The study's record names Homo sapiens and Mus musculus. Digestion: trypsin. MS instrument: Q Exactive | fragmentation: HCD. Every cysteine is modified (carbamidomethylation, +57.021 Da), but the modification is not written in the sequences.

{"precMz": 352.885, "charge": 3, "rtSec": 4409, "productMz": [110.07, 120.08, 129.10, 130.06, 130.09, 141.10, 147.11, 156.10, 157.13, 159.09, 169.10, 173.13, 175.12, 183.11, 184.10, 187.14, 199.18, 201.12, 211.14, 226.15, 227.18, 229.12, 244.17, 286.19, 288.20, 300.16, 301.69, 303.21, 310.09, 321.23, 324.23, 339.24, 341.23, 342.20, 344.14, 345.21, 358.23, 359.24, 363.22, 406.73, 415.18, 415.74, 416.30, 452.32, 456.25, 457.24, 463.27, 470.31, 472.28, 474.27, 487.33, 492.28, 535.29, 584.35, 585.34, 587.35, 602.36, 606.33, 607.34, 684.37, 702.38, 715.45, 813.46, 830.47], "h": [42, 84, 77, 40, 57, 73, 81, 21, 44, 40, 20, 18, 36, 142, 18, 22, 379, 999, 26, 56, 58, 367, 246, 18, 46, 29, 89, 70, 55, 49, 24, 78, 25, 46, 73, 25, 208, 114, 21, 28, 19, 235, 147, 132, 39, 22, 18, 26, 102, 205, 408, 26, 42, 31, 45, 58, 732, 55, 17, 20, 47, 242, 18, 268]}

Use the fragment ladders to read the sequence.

For the precursor at m/z 352.885 in charge state 3+, the neutral mass is 1055.633 Da.

Take water plus a proton (19.018) as the start and read the y series from the C-terminus:
y1 147.11: +128.09 = K
y2 303.21: +156.10 = R
y3 416.30: +113.09 = L/I
y4 487.33: +71.03 = A
y5 602.36: +115.03 = D
y6 715.45: +113.09 = L/I
y7 830.47: +115.02 = D
What remains between the final y ion and the whole peptide (MH+)? 226.17 = maybe L/I + L/I

We read the b series from the N-terminus, starting from a proton (1.007):
b2 227.18: +226.17 = maybe L/I + L/I
b3 342.20: +115.02 = D

That gives [226.17 Da]DLDALRK; these steps do not settle the rest. L = Leu or Ile.

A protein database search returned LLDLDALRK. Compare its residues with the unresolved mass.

LL accounts for the 226.17 gap (calc. 226.168).
Peptide mass: 1055.634 Da (calculated).

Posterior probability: 0.99
Peak labels: 129.10 -> y1-H2O; 130.09 -> y1-NH3; 147.11 -> y1; 199.18 -> a2; 201.12 -> int LD-CO; 227.18 -> b2; 229.12 -> int LD; 244.17 -> y4 2+; 286.19 -> y2-NH3; 300.16 -> int LDA; 301.69 -> y5 2+; 303.21 -> y2; 341.23 -> int ALR; 342.20 -> b3; 344.14 -> int DLD; 358.23 -> y6 2+; 406.73 -> y7-H2O 2+; 415.18 -> int DLDA; 415.74 -> y7 2+; 416.30 -> y3; 456.25 -> int DALR; 463.27 -> y8-H2O 2+; 470.31 -> y4-NH3; 472.28 -> y8 2+; 487.33 -> y4; 584.35 -> y5-H2O; 585.34 -> y5-NH3; 602.36 -> y5; 715.45 -> y6; 830.47 -> y7